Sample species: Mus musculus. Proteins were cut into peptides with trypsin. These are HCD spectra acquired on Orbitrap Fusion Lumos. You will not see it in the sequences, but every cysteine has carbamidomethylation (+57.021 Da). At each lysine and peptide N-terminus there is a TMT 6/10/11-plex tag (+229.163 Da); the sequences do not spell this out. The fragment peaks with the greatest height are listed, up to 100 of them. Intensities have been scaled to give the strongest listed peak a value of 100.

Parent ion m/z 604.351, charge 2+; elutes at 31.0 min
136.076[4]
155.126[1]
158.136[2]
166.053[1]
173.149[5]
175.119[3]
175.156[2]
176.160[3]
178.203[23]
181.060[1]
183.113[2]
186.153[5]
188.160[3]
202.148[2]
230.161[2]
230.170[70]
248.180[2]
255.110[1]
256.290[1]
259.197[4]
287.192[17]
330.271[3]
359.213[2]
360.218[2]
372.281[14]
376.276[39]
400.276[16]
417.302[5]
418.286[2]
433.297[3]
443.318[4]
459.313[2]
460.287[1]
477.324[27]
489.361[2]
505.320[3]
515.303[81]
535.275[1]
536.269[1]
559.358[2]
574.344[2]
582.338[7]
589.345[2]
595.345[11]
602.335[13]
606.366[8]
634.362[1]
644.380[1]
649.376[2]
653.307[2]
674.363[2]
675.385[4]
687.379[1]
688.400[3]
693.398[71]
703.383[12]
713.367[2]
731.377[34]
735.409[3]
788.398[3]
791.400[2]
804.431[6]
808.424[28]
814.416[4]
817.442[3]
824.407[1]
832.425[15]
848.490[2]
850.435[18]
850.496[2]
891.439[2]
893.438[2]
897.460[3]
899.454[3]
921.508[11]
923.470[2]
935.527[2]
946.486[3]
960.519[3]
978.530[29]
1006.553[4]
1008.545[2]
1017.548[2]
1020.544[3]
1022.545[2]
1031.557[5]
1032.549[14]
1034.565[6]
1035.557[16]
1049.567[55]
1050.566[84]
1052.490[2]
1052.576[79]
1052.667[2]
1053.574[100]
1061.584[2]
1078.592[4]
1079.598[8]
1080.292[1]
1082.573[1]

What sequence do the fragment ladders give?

The neutral mass calculated from the precursor m/z 604.351 and charge 2+ is 1206.687 Da.

y ladder, starting at 19.018 for water plus a proton, read from the C-terminus:
y1 376.276: +357.258 = K(+229.16)
y2 477.324: +101.048 = T
y3 606.366: +129.042 = E
y4 693.398: +87.032 = S
y5 808.424: +115.026 = D
y6 921.508: +113.084 = L/I
Taking the last y ion from MH+ leaves 286.19 = G with the terminal +229.16

b ladder (N-terminus first), start = proton (1.007):
b1 287.192: +286.185 = G with the terminal +229.16
b2 400.276: +113.084 = L/I
b3 515.303: +115.027 = D
b4 602.335: +87.032 = S
b5 731.377: +129.042 = E
b6 832.425: +101.048 = T
Gap from the last b ion to MH+ - H2O: 357.26 = K(+229.16)

Peptide match GLDSETK; calc. mass 1206.686 Da. These steps cannot tell L from I.

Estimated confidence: 99%
Marked peaks: 376.276 = y1 +K, 477.324 = y2 +T, 606.366 = y3 +E, 693.398 = y4 +S, 808.424 = y5 +D, 921.508 = y6 +L, 287.192 = b1 +G, 400.276 = b2 +L, 515.303 = b3 +D, 602.335 = b4 +S, 731.377 = b5 +E, 832.425 = b6 +T, 459.313 = y2-H2O, 589.345 = y3-NH3, 675.385 = y4-H2O, 791.400 = y5-NH3, 713.367 = b5-H2O, 814.416 = b6-H2O, 259.197 = a1, 372.281 = a2, 574.344 = a4, 703.383 = a5, 804.431 = a6, 595.345 = parent-H2O++, 230.170 = cleaved tag